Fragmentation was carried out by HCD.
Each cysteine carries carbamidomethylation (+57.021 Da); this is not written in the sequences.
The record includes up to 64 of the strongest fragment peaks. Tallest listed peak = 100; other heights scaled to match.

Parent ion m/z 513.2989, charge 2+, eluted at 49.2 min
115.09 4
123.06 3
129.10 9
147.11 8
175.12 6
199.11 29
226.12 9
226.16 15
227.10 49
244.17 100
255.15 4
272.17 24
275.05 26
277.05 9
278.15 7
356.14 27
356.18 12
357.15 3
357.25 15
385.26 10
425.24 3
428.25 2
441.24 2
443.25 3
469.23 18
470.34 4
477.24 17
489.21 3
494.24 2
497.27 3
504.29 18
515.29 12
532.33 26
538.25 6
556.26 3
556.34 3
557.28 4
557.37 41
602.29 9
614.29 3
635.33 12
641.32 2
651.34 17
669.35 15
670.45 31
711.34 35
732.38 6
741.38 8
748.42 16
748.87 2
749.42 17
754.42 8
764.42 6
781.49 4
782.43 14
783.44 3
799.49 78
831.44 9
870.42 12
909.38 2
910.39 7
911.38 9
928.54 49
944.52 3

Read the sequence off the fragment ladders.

Precursor neutral mass is 1024.583 Da (m/z 513.2989, charge state 2+).

y ladder as read from the C-terminus, with water plus a proton (19.018) as the base:
y1 147.11: +128.09 = K
y2 244.17: +97.06 = P
y3 357.25: +113.08 = L/I
y4 470.34: +113.09 = L/I
y5 557.37: +87.03 = S
y6 670.45: +113.08 = L/I
y7 799.49: +129.04 = E
y8 928.54: +129.05 = E
From the end of the y ladder to the whole peptide (MH+): 97.05 = P

b ladder, read from the N-terminal end, beginning with a proton (1.007):
b2 227.10: +226.09 = possibly E + P (order not shown)
b4 469.23: +242.13 = possibly E + L/I, or K + N (order not shown)
b5 556.26: +87.03 = S
b6 669.35: +113.09 = L/I
b7 782.43: +113.08 = L/I
The whole peptide (MH+ - H2O) lies 225.15 above the last b ion, matching possibly K + P (order not shown)

The match is PEEISLLPK (calculated mass 1024.580 Da). These steps cannot tell L from I.

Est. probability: 0.99
Assigned peaks: 129.10 [y1-18], 147.11 [y1], 199.11 [a2], 226.16 [y2-18], 227.10 [b2], 244.17 [y2], 357.25 [y3], 443.25 [internal EISL], 469.23 [b4], 470.34 [y4], 504.29 [p-18^2+], 538.25 [b5-18], 556.26 [b5], 557.37 [y5], 651.34 [b6-18], 669.35 [b6], 670.45 [y6], 764.42 [b7-18], 781.49 [y7-18], 782.43 [b7], 799.49 [y7], 928.54 [y8]